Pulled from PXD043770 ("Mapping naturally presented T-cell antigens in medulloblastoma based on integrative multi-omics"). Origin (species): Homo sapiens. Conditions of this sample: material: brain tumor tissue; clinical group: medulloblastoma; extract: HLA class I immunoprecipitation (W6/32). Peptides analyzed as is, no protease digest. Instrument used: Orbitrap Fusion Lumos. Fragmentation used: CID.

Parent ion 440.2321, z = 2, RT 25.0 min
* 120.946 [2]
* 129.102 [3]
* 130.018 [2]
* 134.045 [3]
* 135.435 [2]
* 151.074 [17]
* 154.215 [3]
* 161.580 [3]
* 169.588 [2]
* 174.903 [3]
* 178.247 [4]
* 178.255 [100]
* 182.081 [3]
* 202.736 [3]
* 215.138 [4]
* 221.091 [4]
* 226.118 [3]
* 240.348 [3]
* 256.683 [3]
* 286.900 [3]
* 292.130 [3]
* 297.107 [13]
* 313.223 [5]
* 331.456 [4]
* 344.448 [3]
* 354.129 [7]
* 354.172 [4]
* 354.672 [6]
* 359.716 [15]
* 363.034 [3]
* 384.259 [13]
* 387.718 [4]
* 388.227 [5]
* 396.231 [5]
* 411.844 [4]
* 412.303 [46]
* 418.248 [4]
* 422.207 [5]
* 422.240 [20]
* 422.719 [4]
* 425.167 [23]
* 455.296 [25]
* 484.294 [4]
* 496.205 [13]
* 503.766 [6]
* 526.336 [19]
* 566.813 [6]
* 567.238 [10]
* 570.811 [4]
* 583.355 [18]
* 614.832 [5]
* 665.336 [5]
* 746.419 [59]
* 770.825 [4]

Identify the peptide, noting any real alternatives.
KALAAAGYD
Match confidence: 99%
Competing matches: none

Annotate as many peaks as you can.
134.045,y1
292.130,AGY internal
297.107,y2
313.223,b3
354.129,y3
384.259,b4
425.167,y4
455.296,b5
496.205,y5
526.336,b6
567.238,y6
583.355,b7
746.419,b8

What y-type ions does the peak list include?
y1, y2, y3, y4, y5 and y6.

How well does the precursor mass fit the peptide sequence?
Referenced to the computed m/z of 440.2322, the error is -0.2 ppm.